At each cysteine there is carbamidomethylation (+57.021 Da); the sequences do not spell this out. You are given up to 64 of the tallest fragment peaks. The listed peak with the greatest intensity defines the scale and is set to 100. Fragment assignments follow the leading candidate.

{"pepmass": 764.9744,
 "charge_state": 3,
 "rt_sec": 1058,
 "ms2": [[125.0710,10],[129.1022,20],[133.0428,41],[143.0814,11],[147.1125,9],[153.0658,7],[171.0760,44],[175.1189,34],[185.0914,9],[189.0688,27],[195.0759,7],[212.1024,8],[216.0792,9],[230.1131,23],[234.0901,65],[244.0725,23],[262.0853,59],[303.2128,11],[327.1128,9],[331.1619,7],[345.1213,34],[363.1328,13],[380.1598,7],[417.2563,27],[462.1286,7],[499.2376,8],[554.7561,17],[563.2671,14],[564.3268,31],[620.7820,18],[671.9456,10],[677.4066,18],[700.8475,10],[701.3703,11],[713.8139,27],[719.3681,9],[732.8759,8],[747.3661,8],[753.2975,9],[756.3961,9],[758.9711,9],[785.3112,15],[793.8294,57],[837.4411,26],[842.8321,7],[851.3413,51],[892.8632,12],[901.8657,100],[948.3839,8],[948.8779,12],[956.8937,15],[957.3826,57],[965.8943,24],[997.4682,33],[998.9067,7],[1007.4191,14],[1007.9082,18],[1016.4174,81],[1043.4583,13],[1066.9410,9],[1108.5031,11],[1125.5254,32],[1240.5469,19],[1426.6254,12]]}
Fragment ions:
- 175.1189: y(1)
- 303.2128: y(2)
- 417.2563: y(3)
- 564.3268: y(4)
- 677.4066: y(5)
- 837.4411: y(6)
- 997.4682: y(7)
- 499.2376: y(7)²⁺
- 1125.5254: y(8)
- 563.2671: y(8)²⁺
- 1240.5469: y(9)
- 620.7820: y(9)²⁺
- 1426.6254: y(11)
- 713.8139: y(11)²⁺
- 793.8294: y(12)²⁺
- 851.3413: y(13)²⁺
- 901.8657: y(14)²⁺
- 965.8943: y(15)²⁺
- 1016.4174: y(16)²⁺
- 1066.9410: y(17)²⁺
- 262.0853: b(2)
- 363.1328: b(3)
- 1108.5031: y(8)-NH3
- 554.7561: y(8)-NH3²⁺
- 785.3112: y(12)-NH3²⁺
- 842.8321: y(13)-NH3²⁺
- 892.8632: y(14)-H2O²⁺
- 956.8937: y(15)-H2O²⁺
- 957.3826: y(15)-NH3²⁺
- 1007.4191: y(16)-H2O²⁺
- 1007.9082: y(16)-NH3²⁺
- 244.0725: b(2)-H2O
- 345.1213: b(3)-H2O
- 133.0428: a(1)
- 234.0901: a(2)
- 758.9711: prec-H2O³⁺
- 212.1024: internal-TQ-H2O
- 230.1131: internal-TQ
- 331.1619: internal-TTQ
- 462.1286: internal-DCGE
Hits:
1. CTTQTDCGEDQCCLFNKR [near certain, 99%]
Molecular formula: C88H141N29O35S4
Calculated mass: 2291.9028 Da
Matched intensity: 79%
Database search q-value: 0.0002
Precursor neutral mass: 2291.901 Da

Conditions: Proteins were digested with trypsin. Note that fragmentation was by HCD.